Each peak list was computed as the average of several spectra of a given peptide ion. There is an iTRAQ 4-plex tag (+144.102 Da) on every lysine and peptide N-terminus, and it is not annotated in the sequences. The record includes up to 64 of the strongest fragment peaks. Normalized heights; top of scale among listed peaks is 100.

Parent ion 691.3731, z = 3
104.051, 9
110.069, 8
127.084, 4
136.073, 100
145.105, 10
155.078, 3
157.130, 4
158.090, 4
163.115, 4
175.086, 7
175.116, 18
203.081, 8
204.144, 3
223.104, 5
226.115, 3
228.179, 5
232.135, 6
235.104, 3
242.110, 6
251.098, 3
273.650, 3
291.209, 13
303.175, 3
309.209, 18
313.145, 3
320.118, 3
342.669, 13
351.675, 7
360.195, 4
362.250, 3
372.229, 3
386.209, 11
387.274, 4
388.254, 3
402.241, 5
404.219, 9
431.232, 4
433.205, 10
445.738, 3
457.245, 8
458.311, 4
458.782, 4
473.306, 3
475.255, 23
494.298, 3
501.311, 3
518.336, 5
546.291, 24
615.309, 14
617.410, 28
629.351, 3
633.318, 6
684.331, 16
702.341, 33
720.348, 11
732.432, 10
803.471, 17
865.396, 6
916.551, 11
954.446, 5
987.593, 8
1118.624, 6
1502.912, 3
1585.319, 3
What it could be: {"SATAASSYAMALADVAKR": "99%"}
Modifications: only the fixed ones; Elemental formula: C83[13C]6H150N24[15N]2O28S; Explained intensity: 76%; Protein's organism: Arabidopsis thaliana; Residues the ladder does not order: Y8-A9, A16-K17
Fragment matches:
- immonium M, 104.051
- immonium Y, 136.073
- whole tag, 145.105
- y(1)-NH3, 158.090
- int. AM-CO, 175.086
- y(1), 175.116
- int. AM, 203.081
- a(1), 204.144
- int. SY-CO, 223.104
- b(1), 232.135
- int. YA, 235.104
- int. SY, 251.098
- b(2), 303.175
- y(4)^2, 309.209
- b(3)-H2O, 386.209
- y(6)^2, 402.241
- b(3), 404.219
- b(4)-H2O, 457.245
- y(7)^2, 458.782
- b(4), 475.255
- y(8)^2, 494.298
- y(3)-NH3, 501.311
- y(3), 518.336
- b(5), 546.291
- b(6)-H2O, 615.309
- y(4), 617.410
- b(6), 633.318
- b(7)-H2O, 702.341
- b(7), 720.348
- y(5), 732.432
- y(6), 803.471
- b(8)-H2O, 865.396
- y(7), 916.551
- b(9), 954.446
- y(8), 987.593
- y(9), 1118.624

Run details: The sample derives from Arabidopsis thaliana. Fragmented by HCD.